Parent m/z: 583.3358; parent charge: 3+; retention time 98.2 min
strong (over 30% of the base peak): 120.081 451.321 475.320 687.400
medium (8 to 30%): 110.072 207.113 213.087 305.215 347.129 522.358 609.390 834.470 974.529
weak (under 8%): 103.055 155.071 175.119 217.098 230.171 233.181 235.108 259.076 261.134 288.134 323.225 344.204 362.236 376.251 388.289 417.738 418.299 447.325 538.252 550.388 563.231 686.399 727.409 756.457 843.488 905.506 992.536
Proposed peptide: [+304.2071]-GLPDFASFSAK[+304.2071], probability 0.99
PTMs: a TMTpro tag on the N-terminus and a TMTpro tag on K11
Chemical formula: C69[13C]14H128N14[15N]4O22
Precursor error: +3.1 ppm
Cleavages seen: 9 of 10
Protein match: Peroxisomal 2,4-dienoyl-CoA reductase [(3E)-enoyl-CoA-producing] (DECR2, Q9NUI1)
Measured neutral mass: 1746.986 Da
Residues whose order the peaks leave open: P3-D4
Peak annotations: 120.08 = immonium F, 207.11 = internal SF-CO, 213.09 = internal PD, 217.10 = internal SF-H2O, 235.11 = internal SF, 305.22 = intact tag, 362.24 = b1, 447.33 = a2, 451.32 = y1, 475.32 = b2, 522.36 = y2, 609.39 = y3, 687.40 = b4, 756.46 = y4, 834.47 = b5, 843.49 = y5, 905.51 = b6, 974.53 = b7-H2O, 992.54 = b7

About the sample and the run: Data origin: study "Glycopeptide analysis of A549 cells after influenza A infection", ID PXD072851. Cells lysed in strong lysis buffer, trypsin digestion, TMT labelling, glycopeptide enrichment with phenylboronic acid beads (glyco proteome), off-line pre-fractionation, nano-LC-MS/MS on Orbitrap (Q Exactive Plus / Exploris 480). Sample details: organism: Homo sapiens; influenza A virus; strain: A549; material: cells; fraction: F14. Digestion protease: trypsin. Fragmentation was done with HCD.